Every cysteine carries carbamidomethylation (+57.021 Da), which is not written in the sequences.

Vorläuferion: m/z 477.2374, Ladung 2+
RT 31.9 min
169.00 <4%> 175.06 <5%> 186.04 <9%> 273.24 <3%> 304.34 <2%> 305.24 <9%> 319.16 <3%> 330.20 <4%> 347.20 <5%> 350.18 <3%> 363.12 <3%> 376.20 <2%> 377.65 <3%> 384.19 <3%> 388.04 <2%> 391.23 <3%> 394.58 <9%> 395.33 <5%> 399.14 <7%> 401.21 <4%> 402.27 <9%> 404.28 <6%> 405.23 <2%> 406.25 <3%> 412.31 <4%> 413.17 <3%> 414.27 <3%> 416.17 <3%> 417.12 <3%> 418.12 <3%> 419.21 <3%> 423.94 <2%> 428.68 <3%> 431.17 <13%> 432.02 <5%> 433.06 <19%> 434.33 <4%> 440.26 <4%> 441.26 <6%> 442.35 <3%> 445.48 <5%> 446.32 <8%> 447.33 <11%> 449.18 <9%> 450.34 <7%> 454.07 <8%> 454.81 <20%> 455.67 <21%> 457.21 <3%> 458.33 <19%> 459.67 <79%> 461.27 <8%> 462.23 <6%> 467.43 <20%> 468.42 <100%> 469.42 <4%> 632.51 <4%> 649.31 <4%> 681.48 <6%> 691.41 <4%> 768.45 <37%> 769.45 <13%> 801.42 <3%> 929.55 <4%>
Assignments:
  186.04 b2
  273.24 b3
  305.24 y3
  404.28 y4
  449.18 y8(2+)
  468.42 prec-H2O(2+)
  649.31 b6
  681.48 y6
  768.45 y7
  769.45 y7+i
Peptide: GQSNYVSAK, probability 0.95
Modified residues: none; Intensity explained: 33%; Cleavages seen: 5 of 8; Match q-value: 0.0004; Protein's organism: Myxococcus xanthus; Observed mass: 952.460 Da; Order taken from the database: N4-Y5, S7-K9

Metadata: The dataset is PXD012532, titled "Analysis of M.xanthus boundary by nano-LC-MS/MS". Species of origin: Myxococcus xanthus DK 1622. Sample conditions: strain: DK1622; material: colony cells from interaction zone; medium: CTT agar (1.5%); pairing: wild type with wild type (non-boundary); genotype: wild type. Enzyme used for proteolysis: trypsin. Acquired on LTQ Orbitrap Velos with CID. The fragment scans are low resolution (about ±0.5 m/z).